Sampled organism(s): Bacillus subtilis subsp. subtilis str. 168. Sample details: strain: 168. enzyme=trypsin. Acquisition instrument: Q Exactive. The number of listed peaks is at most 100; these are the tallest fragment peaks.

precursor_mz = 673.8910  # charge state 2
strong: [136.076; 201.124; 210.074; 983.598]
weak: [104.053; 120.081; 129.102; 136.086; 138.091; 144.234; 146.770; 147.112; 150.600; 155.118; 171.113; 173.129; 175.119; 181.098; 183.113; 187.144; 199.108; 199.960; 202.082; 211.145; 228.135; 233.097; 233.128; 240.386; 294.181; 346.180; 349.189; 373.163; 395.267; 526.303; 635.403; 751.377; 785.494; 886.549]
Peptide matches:
1) ISYPTLPLIAMK - secure, 99%
Molecular formula: C64H107N13O16S
Share of listed intensity explained: 70%
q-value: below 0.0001
Protein match: ATP-dependent helicase/nuclease subunit A (addA, P23478)
Peak identities: imm(M) 104.053 | y1-H2O 129.102 | imm(Y) 136.076 | y1 147.112 | internal-PT-CO 171.113 | a2 173.129 | internal-PT-H2O 181.098 | b2-H2O 183.113 | internal-PT 199.108 | b2 201.124 | internal-LP 211.145 | b3-H2O 346.180 | y3 349.189 | internal-PLIA 395.267 | internal-PLIAM 526.303 | y7 785.494 | y8 886.549 | y9 983.598